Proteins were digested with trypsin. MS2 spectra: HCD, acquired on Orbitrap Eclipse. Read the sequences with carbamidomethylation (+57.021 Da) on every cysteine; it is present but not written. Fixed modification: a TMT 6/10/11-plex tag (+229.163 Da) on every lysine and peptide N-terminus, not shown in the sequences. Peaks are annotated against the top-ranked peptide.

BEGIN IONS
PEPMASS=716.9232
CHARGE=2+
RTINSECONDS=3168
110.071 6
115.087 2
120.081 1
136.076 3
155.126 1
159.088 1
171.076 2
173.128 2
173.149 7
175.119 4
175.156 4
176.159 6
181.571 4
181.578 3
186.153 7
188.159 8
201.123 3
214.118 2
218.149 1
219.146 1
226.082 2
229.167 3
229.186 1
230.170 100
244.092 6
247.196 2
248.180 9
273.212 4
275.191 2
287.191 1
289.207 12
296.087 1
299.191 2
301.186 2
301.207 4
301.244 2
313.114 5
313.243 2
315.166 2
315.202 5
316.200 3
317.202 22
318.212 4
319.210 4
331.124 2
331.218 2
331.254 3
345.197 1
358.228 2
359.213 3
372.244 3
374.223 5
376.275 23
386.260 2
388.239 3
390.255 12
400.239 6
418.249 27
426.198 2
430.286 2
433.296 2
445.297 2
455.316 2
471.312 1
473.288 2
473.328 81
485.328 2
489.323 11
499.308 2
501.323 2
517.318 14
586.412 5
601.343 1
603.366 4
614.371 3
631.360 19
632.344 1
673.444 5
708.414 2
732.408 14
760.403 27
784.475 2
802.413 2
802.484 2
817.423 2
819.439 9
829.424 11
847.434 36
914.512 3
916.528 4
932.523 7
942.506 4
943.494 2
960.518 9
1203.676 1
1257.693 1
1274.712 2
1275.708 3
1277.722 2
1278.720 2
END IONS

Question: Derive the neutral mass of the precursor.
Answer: Computed: 1431.832 Da. Method: (m/z − 1.00728) × 2.

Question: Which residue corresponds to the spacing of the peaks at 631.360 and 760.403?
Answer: With a residue mass of 129.043, glutamate (E) matches the gap of 129.043.

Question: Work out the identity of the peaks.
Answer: 173.128 int. TV-CO | 201.123 int. TV | 214.118 int. VN | 226.082 int. NE-H2O | 230.170 tag ion | 244.092 int. NE | 289.207 a1 | 313.114 int. NES-H2O | 315.166 int. TVN | 317.202 b1 | 331.124 int. NES | 376.275 y1 | 390.255 a2 | 400.239 b2-H2O | 418.249 b2 | 455.316 y2-H2O | 473.328 y2 | 489.323 a3 | 499.308 b3-H2O | 517.318 b3 | 586.412 y3 | 603.366 a4 | 631.360 b4 | 673.444 y4 | 708.414 precursor-NH3^2+ | 732.408 a5 | 760.403 b5 | 784.475 y5-H2O | 802.484 y5 | 819.439 a6 | 829.424 b6-H2O | 847.434 b6 | 916.528 y6 | 932.523 a7 | 942.506 b7-H2O | 943.494 b7-NH3 | 960.518 b7

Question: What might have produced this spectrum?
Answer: STVNESLPK
Confidence in the match: near certain, 99%

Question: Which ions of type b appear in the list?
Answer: b1, b2, b3, b4, b5, b6 and b7.